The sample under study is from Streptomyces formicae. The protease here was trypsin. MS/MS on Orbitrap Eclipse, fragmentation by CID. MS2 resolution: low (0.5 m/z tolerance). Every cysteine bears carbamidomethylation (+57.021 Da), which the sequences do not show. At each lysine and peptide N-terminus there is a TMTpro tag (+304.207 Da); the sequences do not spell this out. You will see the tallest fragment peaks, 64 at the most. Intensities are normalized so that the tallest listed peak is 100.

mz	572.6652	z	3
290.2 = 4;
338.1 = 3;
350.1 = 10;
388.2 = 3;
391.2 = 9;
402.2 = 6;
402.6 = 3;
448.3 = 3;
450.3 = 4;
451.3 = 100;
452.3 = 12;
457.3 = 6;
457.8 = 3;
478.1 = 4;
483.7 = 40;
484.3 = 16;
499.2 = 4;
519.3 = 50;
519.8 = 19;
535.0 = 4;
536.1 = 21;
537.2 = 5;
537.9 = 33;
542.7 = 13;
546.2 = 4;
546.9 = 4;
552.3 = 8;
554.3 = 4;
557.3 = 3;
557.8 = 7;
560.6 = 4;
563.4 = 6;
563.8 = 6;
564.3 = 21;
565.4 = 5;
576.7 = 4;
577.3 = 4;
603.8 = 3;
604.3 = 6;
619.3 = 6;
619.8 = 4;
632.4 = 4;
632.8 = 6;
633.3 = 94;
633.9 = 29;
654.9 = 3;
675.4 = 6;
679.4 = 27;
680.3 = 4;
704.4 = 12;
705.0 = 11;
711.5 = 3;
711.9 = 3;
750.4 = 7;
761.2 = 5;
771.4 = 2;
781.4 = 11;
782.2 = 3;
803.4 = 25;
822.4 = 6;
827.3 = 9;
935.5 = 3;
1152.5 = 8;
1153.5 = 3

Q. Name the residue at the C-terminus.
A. Lysine (K)

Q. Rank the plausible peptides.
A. LDAAQYADIK
Probability: 99%

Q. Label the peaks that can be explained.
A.
451.3  y1
633.3  b9^2+
519.3  b7^2+
483.7  b6^2+
679.4  y3
803.4  b5
564.3  y2
452.3  y1 iso1
1152.5  b8
750.4  y4
675.4  b4
604.3  b3
402.2  b5^2+
457.3  y5^2+
565.4  y2 iso1
680.3  y3 iso1
576.7  b8^2+
1153.5  b8 iso1